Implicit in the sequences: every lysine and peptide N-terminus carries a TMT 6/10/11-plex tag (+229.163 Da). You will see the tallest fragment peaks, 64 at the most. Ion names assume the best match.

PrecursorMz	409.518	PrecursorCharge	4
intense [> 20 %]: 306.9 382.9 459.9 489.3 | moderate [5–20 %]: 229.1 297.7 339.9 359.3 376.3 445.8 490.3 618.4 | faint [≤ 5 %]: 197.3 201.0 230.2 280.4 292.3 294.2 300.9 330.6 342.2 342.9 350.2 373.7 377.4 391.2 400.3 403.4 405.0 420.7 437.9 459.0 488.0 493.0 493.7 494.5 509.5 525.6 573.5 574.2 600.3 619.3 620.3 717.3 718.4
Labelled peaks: 459.9 = b4++; 382.9 = b6+++; 489.3 = y2; 306.9 = b4+++; 618.4 = y3; 376.3 = y1; 339.9 = b5+++; 490.3 = y2 isotope; 619.3 = y3 isotope; 509.5 = b5++; 294.2 = b1++; 377.4 = y1 isotope; 600.3 = y3-H2O
ID: KPPHVELK
Est. probability: 0.98
Modifications: only the fixed ones
Cleavages seen: 5 of 7
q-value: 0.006

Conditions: Sample: Homo sapiens. The sample: material: nuclear lysate; extract: streptavidin enrichment of biotin-tagged chromatin proteins. Cleavage enzyme: trypsin. Spectra were acquired by CID fragmentation; the instrument was LTQ Orbitrap. MS2 resolution: low (0.5 m/z tolerance).